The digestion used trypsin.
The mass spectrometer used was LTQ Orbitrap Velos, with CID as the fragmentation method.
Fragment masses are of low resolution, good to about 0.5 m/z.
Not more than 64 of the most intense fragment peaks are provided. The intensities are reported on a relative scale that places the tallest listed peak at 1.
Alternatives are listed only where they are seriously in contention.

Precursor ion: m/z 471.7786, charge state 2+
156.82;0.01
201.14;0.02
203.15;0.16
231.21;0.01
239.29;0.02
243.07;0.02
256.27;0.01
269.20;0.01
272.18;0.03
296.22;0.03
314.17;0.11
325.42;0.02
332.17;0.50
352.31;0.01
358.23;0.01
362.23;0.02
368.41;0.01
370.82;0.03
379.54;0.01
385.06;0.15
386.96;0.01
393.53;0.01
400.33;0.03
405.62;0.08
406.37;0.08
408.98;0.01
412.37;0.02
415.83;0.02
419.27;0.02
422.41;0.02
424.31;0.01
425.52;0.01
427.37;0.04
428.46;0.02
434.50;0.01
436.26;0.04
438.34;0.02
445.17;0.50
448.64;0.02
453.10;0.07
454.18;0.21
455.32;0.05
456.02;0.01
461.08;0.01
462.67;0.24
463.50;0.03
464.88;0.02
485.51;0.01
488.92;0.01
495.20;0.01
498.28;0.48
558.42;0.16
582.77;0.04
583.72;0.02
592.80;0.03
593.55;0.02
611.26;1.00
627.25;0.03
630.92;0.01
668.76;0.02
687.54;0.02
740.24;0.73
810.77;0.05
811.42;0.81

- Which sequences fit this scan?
  IAAEILEAL (prob. 0.99)

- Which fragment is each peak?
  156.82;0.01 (n/a)
201.14;0.02 (n/a)
203.15;0.16 (y2)
231.21;0.01 (n/a)
239.29;0.02 (n/a)
243.07;0.02 (n/a)
256.27;0.01 (n/a)
269.20;0.01 (n/a)
272.18;0.03 (n/a)
296.22;0.03 (n/a)
314.17;0.11 (y3-H2O)
325.42;0.02 (n/a)
332.17;0.50 (y3)
352.31;0.01 (n/a)
358.23;0.01 (n/a)
362.23;0.02 (n/a)
368.41;0.01 (n/a)
370.82;0.03 (n/a)
379.54;0.01 (n/a)
385.06;0.15 (b4)
386.96;0.01 (n/a)
393.53;0.01 (n/a)
400.33;0.03 (n/a)
405.62;0.08 (n/a)
406.37;0.08 (n/a)
408.98;0.01 (n/a)
412.37;0.02 (n/a)
415.83;0.02 (n/a)
419.27;0.02 (n/a)
422.41;0.02 (n/a)
424.31;0.01 (n/a)
425.52;0.01 (n/a)
427.37;0.04 (y4-H2O)
428.46;0.02 (n/a)
434.50;0.01 (n/a)
436.26;0.04 (n/a)
438.34;0.02 (n/a)
445.17;0.50 (y4)
448.64;0.02 (n/a)
453.10;0.07 (n/a)
454.18;0.21 (n/a)
455.32;0.05 (n/a)
456.02;0.01 (n/a)
461.08;0.01 (n/a)
462.67;0.24 (precursor-H2O^2)
463.50;0.03 (n/a)
464.88;0.02 (n/a)
485.51;0.01 (n/a)
488.92;0.01 (n/a)
495.20;0.01 (n/a)
498.28;0.48 (b5)
558.42;0.16 (y5)
582.77;0.04 (n/a)
583.72;0.02 (n/a)
592.80;0.03 (n/a)
593.55;0.02 (n/a)
611.26;1.00 (b6)
627.25;0.03 (n/a)
630.92;0.01 (n/a)
668.76;0.02 (n/a)
687.54;0.02 (y6)
740.24;0.73 (b7)
810.77;0.05 (n/a)
811.42;0.81 (b8)

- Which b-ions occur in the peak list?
  b4, b5, b6, b7 and b8.

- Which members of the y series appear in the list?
  y2, y3, y4, y5 and y6.

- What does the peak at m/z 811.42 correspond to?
  The ion b8 accounts for m/z 811.42: the first 8 residues (IAAEILEA), charge 1+.